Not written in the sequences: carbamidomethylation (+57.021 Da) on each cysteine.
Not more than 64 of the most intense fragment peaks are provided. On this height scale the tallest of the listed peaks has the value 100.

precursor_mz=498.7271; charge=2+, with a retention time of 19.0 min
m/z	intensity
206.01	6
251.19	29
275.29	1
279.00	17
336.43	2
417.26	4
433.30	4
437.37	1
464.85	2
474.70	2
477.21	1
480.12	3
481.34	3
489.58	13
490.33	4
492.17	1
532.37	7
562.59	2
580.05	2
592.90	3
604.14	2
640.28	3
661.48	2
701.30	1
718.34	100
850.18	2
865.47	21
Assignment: MFGEDAAQK (99%)
PTMs: none
Formula: C42H65N11O15S
Calculated monoisotopic mass: 995.4382 Da
Precursor error: +1.4 ppm
Intensity explained: 83%
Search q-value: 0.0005
Peak annotations:
| m/z | ion |
|---|---|
| 251.19 | a2+ |
| 279.00 | b2+ |
| 417.26 | y4+ |
| 433.30 | y8++ |
| 489.58 | p-H2O++ |
| 532.37 | y5+ |
| 661.48 | y6+ |
| 718.34 | y7+ |
| 850.18 | b8+ |
| 865.47 | y8+ |

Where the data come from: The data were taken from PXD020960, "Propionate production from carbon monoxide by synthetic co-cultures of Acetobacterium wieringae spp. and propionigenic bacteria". Species listed for the study: Acetobacterium wieringae and Anaerotignum neopropionicum DSM 3847. The study asks how a synthetic co-culture of the carboxydotrophic acetogen Acetobacterium wieringae strain JM and the propionigenic Anaerotignum neopropionicum converts carbon monoxide into propionate. Co-cultures grown on CO with acetate were sampled for proteomics at the acetogenic phase (day 4) and at later propionigenic phases (days 11 and 15); gel lanes were cut into slices and measured separately. The digest was prepared with trypsin. Which instrument and fragmentation? LTQ Orbitrap and CID. Fragments were measured at unit resolution, so match them within 0.5 m/z.